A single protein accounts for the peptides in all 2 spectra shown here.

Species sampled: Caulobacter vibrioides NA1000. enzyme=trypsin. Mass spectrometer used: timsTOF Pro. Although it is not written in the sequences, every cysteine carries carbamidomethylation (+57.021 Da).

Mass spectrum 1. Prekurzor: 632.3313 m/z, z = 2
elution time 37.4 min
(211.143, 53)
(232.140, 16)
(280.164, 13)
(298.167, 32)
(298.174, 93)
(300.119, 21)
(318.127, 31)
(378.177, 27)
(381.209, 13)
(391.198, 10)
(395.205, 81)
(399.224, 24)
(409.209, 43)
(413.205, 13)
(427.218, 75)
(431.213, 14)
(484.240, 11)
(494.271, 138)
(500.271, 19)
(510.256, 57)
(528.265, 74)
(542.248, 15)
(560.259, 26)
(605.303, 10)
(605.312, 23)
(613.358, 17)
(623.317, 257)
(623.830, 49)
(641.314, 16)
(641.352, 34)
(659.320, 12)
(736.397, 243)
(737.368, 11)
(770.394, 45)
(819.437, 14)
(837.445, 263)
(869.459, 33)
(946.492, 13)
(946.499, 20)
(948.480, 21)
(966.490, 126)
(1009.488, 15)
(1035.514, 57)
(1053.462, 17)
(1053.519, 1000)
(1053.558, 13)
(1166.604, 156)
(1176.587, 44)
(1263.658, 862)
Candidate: PISETLEVYGR
P(correct): 99%
Fragment assignments:
y9 1053.519
parent 1263.658
y7 837.445
y5 623.317
y6 736.397
y10 1166.604
y4 494.271
y8 966.490
b3 298.174
y3 395.205
b4 427.218
b5 528.265
b5-H2O 510.256
y9-H2O 1035.514
b2 211.143
b7 770.394
b4-H2O 409.209
b6 641.352
b8 869.459
SET internal 318.127
y3-NH3 378.177
a4 399.224
SET-H2O internal 300.119
y8-H2O 948.480
a5 500.271
a6 613.358
y2 232.140
ISET internal 431.213
y7-H2O 819.437
b3-H2O 280.164
y5-H2O 605.303

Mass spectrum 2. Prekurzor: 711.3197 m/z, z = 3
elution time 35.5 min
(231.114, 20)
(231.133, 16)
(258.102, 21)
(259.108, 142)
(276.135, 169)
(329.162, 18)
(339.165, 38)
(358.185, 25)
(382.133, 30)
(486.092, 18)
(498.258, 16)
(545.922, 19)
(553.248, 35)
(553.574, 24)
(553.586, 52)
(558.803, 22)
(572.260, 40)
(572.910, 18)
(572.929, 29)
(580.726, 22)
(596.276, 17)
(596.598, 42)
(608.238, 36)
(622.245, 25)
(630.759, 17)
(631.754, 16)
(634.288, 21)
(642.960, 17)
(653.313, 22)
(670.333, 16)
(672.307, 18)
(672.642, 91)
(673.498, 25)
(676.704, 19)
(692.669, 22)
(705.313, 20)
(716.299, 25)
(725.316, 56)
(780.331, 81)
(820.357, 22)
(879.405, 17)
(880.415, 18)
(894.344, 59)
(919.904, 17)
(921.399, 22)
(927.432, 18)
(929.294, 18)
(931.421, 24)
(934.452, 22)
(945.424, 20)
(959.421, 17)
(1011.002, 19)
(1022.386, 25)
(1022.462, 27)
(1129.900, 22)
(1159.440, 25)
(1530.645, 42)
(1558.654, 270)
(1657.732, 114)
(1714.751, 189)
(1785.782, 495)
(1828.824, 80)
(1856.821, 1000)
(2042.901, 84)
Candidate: YEDHDAYGAHTLGQVGAAWA
P(correct): 98%
Fragment assignments:
b18 1856.821
b17 1785.782
b14 1558.654
b16 1714.751
y2 276.135
b15 1657.732
b19 2042.901
a18 1828.824
EDH internal 382.133
b10 1159.440
b9 1022.386
b15-H2O 2+ 820.357
parent-H2O 3+ 705.313
y3-H2O 329.162
b18-H2O 2+ 919.904
b11 2+ 630.759

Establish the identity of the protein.
Vitamin B12 receptor (CCNA_01826, A0A0H3C7I0).

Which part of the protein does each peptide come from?
YEDHDAYGAHTLGQVGAAWA (396-415), PISETLEVYGR (610-620).

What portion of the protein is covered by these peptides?
31 of 650 residues, which is 5%.